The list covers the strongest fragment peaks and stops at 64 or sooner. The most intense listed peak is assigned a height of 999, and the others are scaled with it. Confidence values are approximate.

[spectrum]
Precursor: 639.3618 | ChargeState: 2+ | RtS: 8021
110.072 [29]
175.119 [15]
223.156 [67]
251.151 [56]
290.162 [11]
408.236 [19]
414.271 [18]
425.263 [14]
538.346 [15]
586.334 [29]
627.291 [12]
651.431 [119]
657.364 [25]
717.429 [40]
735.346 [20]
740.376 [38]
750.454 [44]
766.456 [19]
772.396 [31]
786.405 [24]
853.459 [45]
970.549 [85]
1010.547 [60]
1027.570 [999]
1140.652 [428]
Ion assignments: 1027.570 (y9); 1140.652 (y10); 651.431 (y5); 970.549 (y8); 223.156 (a2); 1010.547 (y9-NH3); 251.151 (b2); 853.459 (b8); 740.376 (b7); 110.072 (imm. H); 766.456 (y6); 408.236 (y3-NH3); 538.346 (y4); 175.119 (y1); 425.263 (y3); 627.291 (b6); 290.162 (b3-H2O)
Best candidate: HLGGFDIIHLR - 99%
Elemental formula: C59H92N18O14
Source protein: 40S ribosomal protein S4 (TgIb.0120c, A0ABF7PGW4)
Organism: Toxoplasma gondii

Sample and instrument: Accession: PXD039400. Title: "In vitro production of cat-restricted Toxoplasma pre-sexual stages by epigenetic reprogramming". Species listed for the study: Homo sapiens and Toxoplasma gondii RH. Conditions of this sample: strain: RH AP2XII-1 mAID / AP2XI-2 mAID; material: infected human foreskin fibroblast cells; genotype: AP2XII-1 and AP2XI-2 conditional double knockdown (auxin-inducible degron); treatment: indole-3-acetic acid (AP2 depletion); time: 48 h; medium: DMEM with 10% fetal bovine serum. Protease used: trypsin. Recorded on Q Exactive HF.